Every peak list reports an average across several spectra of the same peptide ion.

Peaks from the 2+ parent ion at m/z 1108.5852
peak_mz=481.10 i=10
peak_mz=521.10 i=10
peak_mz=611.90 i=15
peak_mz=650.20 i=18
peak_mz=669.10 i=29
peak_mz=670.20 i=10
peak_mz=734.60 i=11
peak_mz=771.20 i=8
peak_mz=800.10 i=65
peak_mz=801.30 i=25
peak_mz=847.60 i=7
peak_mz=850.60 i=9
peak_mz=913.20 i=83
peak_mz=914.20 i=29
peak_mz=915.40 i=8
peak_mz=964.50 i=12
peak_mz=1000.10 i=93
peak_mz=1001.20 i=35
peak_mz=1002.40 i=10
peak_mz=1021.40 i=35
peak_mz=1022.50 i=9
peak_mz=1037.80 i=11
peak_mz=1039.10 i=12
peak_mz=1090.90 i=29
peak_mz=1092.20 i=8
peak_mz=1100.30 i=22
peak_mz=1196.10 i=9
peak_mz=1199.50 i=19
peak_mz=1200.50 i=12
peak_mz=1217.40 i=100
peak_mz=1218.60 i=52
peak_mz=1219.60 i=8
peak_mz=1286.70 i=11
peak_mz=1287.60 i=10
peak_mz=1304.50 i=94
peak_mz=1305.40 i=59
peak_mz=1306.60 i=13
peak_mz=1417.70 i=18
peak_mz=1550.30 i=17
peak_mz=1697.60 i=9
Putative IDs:
1. [Acetyl]-VVVTGLGMLSPVGNTVESTWK: 90%
Mods: acetylation on the N-terminus
Chemical formula: C99H162N24O31S
Matched intensity: 45%
Protein: 3-oxoacyl-[acyl-carrier-protein] synthase 2 (fabF, P0AAI5)
Protein positions: 6-26
Protein's organism: Escherichia coli
Stretches of unproven order: V1-M8, P11-V12, N14-V16, S18-K21
Peak annotations:
peak_mz=481.10 i=10 label=?
peak_mz=521.10 i=10 label=y4
peak_mz=611.90 i=15 label=?
peak_mz=650.20 i=18 label=y5
peak_mz=669.10 i=29 label=?
peak_mz=670.20 i=10 label=?
peak_mz=734.60 i=11 label=?
peak_mz=771.20 i=8 label=a8
peak_mz=800.10 i=65 label=?
peak_mz=801.30 i=25 label=?
peak_mz=847.60 i=7 label=?
peak_mz=850.60 i=9 label=?
peak_mz=913.20 i=83 label=?
peak_mz=914.20 i=29 label=?
peak_mz=915.40 i=8 label=?
peak_mz=964.50 i=12 label=y8
peak_mz=1000.10 i=93 label=?
peak_mz=1001.20 i=35 label=?
peak_mz=1002.40 i=10 label=?
peak_mz=1021.40 i=35 label=y9
peak_mz=1022.50 i=9 label=y9+i
peak_mz=1037.80 i=11 label=?
peak_mz=1039.10 i=12 label=?
peak_mz=1090.90 i=29 label=?
peak_mz=1092.20 i=8 label=?
peak_mz=1100.30 i=22 label=precursor-NH3^2
peak_mz=1196.10 i=9 label=?
peak_mz=1199.50 i=19 label=y11-H2O
peak_mz=1200.50 i=12 label=y11-H2O+i
peak_mz=1217.40 i=100 label=y11
peak_mz=1218.60 i=52 label=y11+i
peak_mz=1219.60 i=8 label=?
peak_mz=1286.70 i=11 label=?
peak_mz=1287.60 i=10 label=?
peak_mz=1304.50 i=94 label=y12
peak_mz=1305.40 i=59 label=y12+i
peak_mz=1306.60 i=13 label=?
peak_mz=1417.70 i=18 label=y13
peak_mz=1550.30 i=17 label=?
peak_mz=1697.60 i=9 label=?

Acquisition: The material is from Escherichia coli. MS/MS fragmentation: CID. Fragment m/z values are accurate only to about 0.5.